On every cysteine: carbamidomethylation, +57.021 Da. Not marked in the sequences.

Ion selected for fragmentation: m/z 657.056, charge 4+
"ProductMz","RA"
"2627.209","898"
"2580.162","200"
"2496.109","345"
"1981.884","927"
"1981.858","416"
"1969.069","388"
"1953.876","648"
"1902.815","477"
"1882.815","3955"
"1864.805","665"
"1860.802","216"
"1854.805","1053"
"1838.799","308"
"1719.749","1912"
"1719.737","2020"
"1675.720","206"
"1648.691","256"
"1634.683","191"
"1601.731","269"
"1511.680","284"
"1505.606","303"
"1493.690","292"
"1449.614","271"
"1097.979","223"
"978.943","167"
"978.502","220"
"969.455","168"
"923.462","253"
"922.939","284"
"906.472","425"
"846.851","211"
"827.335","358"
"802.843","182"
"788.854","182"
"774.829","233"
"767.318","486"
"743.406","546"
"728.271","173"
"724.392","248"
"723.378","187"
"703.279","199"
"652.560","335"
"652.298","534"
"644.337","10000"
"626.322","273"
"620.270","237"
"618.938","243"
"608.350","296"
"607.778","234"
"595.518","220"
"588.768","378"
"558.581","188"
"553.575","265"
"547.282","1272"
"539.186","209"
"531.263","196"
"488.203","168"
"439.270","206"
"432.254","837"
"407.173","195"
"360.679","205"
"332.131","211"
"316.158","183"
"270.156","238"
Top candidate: KTHIQDNHDGTYTVAYVPDVTGR and a calcium ion in place of two protons (+37.947 Da), position not fixed by the fragments
Chance of being right: 40%
Close rivals: something unlisted [60%]
Neutral mass: 2624.195 Da
Peak identities:
m/z 432.254: y4
m/z 547.282: y5
m/z 644.337: y6
m/z 743.406: y7
m/z 906.472: y8
m/z 1902.815: y17
m/z 608.350: b5
m/z 723.378: b6
m/z 1648.691: b14
m/z 1719.737: b15
m/z 1882.815: b16
m/z 1981.884: b17
m/z 316.158: y3-NH3
m/z 626.322: y6-H2O
m/z 1634.683: y15-NH3
m/z 1864.805: b16-H2O
m/z 1854.805: a16
m/z 1953.876: a17
m/z 652.560: p-H2O++++

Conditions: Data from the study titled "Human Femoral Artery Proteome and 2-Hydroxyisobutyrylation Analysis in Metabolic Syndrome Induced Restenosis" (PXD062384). The sample material stems from Homo sapiens. enzyme=trypsin. Run on timsTOF Pro. Peaks come from MaxQuant's processed lists, in which most multiply charged fragments are given as 1+.